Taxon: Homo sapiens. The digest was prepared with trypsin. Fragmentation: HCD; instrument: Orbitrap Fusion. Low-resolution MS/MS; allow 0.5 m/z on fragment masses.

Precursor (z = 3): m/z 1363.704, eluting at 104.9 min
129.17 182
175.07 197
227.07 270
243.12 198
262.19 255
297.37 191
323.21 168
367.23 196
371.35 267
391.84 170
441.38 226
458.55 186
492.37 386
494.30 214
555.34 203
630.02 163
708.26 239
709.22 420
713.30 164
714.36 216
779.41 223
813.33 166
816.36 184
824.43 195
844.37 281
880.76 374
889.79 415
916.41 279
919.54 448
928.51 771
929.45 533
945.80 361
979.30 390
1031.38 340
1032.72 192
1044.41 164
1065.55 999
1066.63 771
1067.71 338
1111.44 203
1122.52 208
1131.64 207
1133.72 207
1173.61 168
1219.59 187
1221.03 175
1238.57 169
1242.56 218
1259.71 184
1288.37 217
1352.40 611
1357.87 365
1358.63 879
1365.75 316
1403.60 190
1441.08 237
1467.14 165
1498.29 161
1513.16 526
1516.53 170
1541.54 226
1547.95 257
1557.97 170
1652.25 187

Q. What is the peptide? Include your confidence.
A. LIIDVIRNQPGNTLTEILETPATAQQEVDHATDMVSR (0.99)

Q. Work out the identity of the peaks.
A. y1 +R (175.07); y2 +S (262.19); y4 +MV (492.37); y6 +TD (708.26); y7 +A (779.41); y8 +H (916.41); y9 +D (1031.38); y11 +EV (1259.71); y15^2+ (844.37); y17^2+ +PA (928.51); y18^2+ +T (979.30); y22^2+ (1221.03); y28^2+ (1513.16); b2 +LI (227.07); b9 (1065.55); b11 +PG (1219.59); b14 +NTL (1547.95); b16^2+ +TE (889.79); b17^2+ +I (945.80); y11-17 (1242.56); y25^3+ or b8-18 (919.54); precursor-18^3+ (1357.87); b9 isotope (1066.63)

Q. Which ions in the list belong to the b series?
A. b2, b9, b11, b14, b16 and b17.

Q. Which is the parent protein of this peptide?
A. Ras GTPase-activating-like protein IQGAP2 (IQGAP2, Q13576), residues 1306 to 1342.

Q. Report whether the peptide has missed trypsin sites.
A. After R7; 1 in total.

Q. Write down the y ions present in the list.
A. y1, y2, y4, y6, y7, y8, y9, y11, y15, y17, y18, y22 and y28.